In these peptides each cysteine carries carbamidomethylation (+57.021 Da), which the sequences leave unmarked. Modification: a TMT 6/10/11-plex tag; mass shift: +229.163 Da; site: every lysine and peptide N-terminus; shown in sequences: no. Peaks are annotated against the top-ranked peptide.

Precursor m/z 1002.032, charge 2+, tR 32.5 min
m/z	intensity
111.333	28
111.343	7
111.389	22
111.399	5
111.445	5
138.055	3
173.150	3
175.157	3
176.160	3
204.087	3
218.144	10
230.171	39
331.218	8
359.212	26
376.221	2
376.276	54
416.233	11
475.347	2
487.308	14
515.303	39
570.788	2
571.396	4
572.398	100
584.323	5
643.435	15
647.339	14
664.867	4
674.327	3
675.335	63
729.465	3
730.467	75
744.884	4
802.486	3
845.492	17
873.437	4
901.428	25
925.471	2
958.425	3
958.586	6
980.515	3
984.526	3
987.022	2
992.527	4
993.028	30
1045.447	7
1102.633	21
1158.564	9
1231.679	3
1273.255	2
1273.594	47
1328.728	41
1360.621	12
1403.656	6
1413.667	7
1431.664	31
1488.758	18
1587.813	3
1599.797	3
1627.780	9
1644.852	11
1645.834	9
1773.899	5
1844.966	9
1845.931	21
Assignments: 230.171 [intact tag] | 331.218 [a1] | 359.212 [b1] | 376.276 [y1] | 416.233 [b2] | 475.347 [y2] | 487.308 [a3] | 515.303 [b3] | 572.398 [y3] | 643.435 [y4] | 647.339 [a4] | 664.867 [y11^2+] | 675.335 [b4] | 730.467 [y5] | 744.884 [y12^2+] | 845.492 [y6] | 873.437 [a6] | 901.428 [b6] | 958.586 [y7] | 993.028 [p-H2O^2+] | 1102.633 [y9] | 1158.564 [b9] | 1231.679 [y10] | 1273.594 [b10] | 1328.728 [y11] | 1360.621 [b11] | 1413.667 [b12-H2O] | 1431.664 [b12] | 1488.758 [y12] | 1587.813 [y13] | 1599.797 [a14] | 1627.780 [b14] | 1644.852 [y14]
Proposed peptide: EGVCPEGSIDSAPVK (prob. 99%)
Theoretical neutral mass: 2002.0447 Da
Explained intensity: 80%
Backbone bonds with an ion: 13 of 14
Residues whose order the peaks leave open: G7-S8

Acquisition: Taxon: Rattus norvegicus. Conditions of this sample: material: adenohypophysis; multiplexed conditions: negative control and GnRH (gonadorelin) treated. The peptides come from proteins digested with trypsin. Instrument = Q Exactive HF; fragmentation = HCD.